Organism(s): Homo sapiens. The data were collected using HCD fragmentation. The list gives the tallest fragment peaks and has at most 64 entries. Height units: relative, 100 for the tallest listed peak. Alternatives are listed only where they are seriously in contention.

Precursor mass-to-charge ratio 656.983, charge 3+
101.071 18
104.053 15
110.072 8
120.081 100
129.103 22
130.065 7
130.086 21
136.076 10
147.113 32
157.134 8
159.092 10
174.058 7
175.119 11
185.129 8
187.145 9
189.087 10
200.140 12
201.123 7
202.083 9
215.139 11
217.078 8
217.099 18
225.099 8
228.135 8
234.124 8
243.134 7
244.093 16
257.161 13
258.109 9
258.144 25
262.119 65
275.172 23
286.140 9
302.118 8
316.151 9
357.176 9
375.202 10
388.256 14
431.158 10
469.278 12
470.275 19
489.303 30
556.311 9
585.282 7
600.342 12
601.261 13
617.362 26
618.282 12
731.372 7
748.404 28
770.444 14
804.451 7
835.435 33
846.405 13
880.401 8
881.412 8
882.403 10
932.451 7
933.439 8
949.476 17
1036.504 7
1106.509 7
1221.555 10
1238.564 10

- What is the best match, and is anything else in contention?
  FNLGDALDSSNSMQTIQK
Certainty: 0.99

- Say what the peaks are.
  147.113,y(1)
275.172,y(2)
388.256,y(3)
489.303,y(4)
617.362,y(5)
748.404,y(6)
835.435,y(7)
949.476,y(8)
1036.504,y(9)
1238.564,y(11)
262.119,b(2)
375.202,b(3)
618.282,b(6)
731.372,b(7)
846.405,b(8)
933.439,b(9)
129.103,y(1)-H2O
130.086,y(1)-NH3
257.161,y(2)-H2O
258.144,y(2)-NH3
600.342,y(5)-NH3
932.451,y(8)-NH3
1106.509,y(10)-NH3
601.261,b(6)-NH3
234.124,a(2)
157.134,int AL-CO
185.129,int AL
187.145,int TI-CO
200.140,int NL-CO
202.083,int SN
215.139,int TI
228.135,int NL
244.093,int GDA
286.140,int LGD
316.151,int LDS
357.176,int LGDA
101.071,imm Q
104.053,imm M
120.081,imm F

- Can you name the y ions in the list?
  y1, y2, y3, y4, y5, y6, y7, y8, y9 and y11.

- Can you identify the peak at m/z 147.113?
  m/z 147.113 is identified as y(1), representing the last residue (K), charge 1+.

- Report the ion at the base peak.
  The peak at m/z 120.081 is the ion imm F, which here means the immonium ion of phenylalanine.